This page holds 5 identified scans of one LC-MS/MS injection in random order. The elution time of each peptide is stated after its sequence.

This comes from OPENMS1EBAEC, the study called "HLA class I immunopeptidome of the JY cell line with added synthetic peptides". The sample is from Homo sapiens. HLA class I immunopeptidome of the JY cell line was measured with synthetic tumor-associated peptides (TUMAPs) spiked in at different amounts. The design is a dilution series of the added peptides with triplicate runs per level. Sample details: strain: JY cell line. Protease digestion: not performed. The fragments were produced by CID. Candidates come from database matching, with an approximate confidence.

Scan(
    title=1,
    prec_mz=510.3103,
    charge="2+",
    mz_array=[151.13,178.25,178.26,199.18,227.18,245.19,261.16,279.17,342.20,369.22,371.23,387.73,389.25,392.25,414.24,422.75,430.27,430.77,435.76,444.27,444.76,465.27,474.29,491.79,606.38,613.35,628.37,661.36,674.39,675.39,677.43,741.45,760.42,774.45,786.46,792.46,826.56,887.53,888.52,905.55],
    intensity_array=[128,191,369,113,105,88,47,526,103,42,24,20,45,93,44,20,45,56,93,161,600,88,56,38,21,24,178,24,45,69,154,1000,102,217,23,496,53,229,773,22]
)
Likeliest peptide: KVADTILFL 0.99
Peak identities:
* 261.16 = y2-H2O
* 279.17 = y2
* 371.23 = b7^2
* 392.25 = y3
* 414.24 = b4
* 435.76 = b8-H2O^2
* 444.76 = b8^2
* 606.38 = y5
* 628.37 = b6
* 741.45 = b7
* 888.52 = b8
Probable co-eluting peptide: ILDPHVVLL, 2+, precursor 509.82. Ions: b2 227.18, y2 245.19, b3 342.20, b6 675.39, y6 677.43, b7 774.45, y7 792.46, b8 887.53, y8 905.55
RT: 70.7 min

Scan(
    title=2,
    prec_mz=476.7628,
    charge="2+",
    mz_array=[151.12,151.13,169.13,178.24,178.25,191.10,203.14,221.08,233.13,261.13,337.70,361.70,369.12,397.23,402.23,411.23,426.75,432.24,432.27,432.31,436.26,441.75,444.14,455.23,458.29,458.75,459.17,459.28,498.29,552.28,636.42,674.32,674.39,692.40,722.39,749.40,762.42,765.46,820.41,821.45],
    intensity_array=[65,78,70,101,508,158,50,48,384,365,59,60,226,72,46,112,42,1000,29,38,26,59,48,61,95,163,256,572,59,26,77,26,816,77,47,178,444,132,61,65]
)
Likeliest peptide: M(+15.99)LPPPPLTA 0.99
Peak identities:
* 191.10 = y2
* 233.13 = a2
* 261.13 = b2
* 455.23 = b4
* 498.29 = y5
* 552.28 = b5
* 674.39 = y7-H2O
* 692.40 = y7
* 762.42 = b7
RT: 56.9 min

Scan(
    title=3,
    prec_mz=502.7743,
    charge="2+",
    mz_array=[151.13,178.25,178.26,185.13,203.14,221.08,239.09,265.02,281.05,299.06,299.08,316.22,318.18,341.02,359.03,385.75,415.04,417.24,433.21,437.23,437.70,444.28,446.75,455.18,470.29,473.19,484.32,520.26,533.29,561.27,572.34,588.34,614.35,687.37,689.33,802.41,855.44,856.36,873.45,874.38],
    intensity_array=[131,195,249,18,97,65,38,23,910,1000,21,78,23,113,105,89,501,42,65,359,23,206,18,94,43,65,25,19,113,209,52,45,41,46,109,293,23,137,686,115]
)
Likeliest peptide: GLFDQQLAL 0.99
Peak identities:
* 185.13 = y2-H2O
* 203.14 = y2
* 316.22 = y3
* 318.18 = b3
* 433.21 = b4
* 444.28 = y4
* 561.27 = b5
* 572.34 = y5
* 687.37 = y6
* 689.33 = b6
* 802.41 = b7
* 855.44 = b8-H2O
* 873.45 = b8
RT: 82.5 min

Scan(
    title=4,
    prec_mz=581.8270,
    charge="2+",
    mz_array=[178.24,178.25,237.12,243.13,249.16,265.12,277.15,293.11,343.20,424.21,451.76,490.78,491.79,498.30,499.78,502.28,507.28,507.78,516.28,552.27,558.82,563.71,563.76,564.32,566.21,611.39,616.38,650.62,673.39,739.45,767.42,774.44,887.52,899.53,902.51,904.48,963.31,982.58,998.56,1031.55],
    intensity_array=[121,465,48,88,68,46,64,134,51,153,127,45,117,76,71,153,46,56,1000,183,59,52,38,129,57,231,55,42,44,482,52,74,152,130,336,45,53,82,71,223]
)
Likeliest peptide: RLVEIQYEL 0.99
Peak identities:
* 243.13 = y2-H2O
* 265.12 = int. YE-CO
* 293.11 = int. YE
* 424.21 = y3
* 451.76 = b7^2
* 498.30 = b4
* 507.28 = b8-H2O^2
* 507.78 = b8-H2O^2 13C
* 516.28 = b8^2
* 552.27 = y4
* 611.39 = b5
* 739.45 = b6
* 902.51 = b7
* 1031.55 = b8
RT: 61.6 min

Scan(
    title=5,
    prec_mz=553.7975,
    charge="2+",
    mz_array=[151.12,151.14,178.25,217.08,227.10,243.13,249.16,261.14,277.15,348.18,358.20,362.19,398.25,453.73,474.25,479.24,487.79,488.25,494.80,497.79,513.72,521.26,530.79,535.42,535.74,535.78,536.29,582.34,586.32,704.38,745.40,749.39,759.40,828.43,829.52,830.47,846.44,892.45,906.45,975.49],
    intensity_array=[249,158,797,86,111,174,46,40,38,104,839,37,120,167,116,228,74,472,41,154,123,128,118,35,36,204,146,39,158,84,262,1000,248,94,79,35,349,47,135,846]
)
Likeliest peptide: FLAHIYTEL 0.99
Peak identities:
* 243.13 = y2-H2O
* 261.14 = y2
* 362.19 = y3
* 479.24 = b8-H2O^2
* 488.25 = b8^2
* 582.34 = b5
* 745.40 = b6
* 828.43 = b7-H2O
* 846.44 = b7
* 975.49 = b8
RT: 63.6 min